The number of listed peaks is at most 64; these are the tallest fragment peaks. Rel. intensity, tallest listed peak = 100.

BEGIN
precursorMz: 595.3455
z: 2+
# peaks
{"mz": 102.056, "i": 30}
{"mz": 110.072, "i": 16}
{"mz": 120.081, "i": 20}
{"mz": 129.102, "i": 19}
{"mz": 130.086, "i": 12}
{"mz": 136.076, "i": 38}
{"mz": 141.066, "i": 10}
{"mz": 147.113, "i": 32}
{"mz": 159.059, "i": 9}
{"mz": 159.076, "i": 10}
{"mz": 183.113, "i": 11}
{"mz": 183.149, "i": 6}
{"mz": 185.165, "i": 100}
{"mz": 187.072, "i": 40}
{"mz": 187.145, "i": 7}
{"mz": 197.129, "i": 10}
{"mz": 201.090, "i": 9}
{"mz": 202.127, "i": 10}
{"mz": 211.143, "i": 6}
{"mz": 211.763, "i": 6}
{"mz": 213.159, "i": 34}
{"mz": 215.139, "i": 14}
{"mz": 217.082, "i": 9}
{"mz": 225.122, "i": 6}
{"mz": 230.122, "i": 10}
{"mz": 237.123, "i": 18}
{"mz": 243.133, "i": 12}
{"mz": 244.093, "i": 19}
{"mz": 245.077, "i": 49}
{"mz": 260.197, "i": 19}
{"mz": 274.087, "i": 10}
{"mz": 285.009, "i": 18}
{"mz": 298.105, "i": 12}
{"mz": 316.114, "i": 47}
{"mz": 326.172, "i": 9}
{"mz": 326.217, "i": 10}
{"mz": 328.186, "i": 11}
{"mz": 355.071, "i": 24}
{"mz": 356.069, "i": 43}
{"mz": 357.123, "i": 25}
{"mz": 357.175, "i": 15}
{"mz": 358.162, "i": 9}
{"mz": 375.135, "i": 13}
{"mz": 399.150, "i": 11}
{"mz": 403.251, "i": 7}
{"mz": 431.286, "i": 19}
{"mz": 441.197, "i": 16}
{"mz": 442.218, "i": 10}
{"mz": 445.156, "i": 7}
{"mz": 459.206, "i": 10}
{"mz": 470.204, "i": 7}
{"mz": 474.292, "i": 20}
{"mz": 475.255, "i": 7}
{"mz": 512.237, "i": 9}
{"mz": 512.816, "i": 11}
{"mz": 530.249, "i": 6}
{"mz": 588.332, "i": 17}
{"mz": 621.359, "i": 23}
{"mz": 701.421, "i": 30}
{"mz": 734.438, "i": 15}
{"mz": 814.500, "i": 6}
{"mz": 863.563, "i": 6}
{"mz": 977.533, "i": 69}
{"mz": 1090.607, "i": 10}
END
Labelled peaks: y1 +K (147.113) | y2 +L (260.197) | y3 +E(me) (403.251) | y4 +A (474.292) | y5 +F (621.359) | y6 +L (734.438) | y8 +DQ (977.533) | y9 +L (1090.607) | b2 +VL (213.159) | b3 +D (328.186) | y1-H2O (129.102) | y1-NH3 (130.086) | a2 (185.165) | int(LDQ) (357.175) | int(LFAE(me)) (475.255) | Imm-F (120.081)
Candidate: VLDQLFAE(me)LK - very likely, 90%
Modified residues: methylation on E8
Chemical formula: C56H92N12O16
Theoretical neutral mass: 1188.6754 Da
Precursor error: +0.9 ppm
Matched intensity: 36%
Bonds covered: 9 of 9
Stretches of unproven order: none

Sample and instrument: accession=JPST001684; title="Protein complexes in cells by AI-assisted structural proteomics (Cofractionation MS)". Sample species: Bacillus subtilis subsp. subtilis str. 168. Experimental condition: strain: 168. The digesting enzyme was trypsin. Acquisition was done on Q Exactive.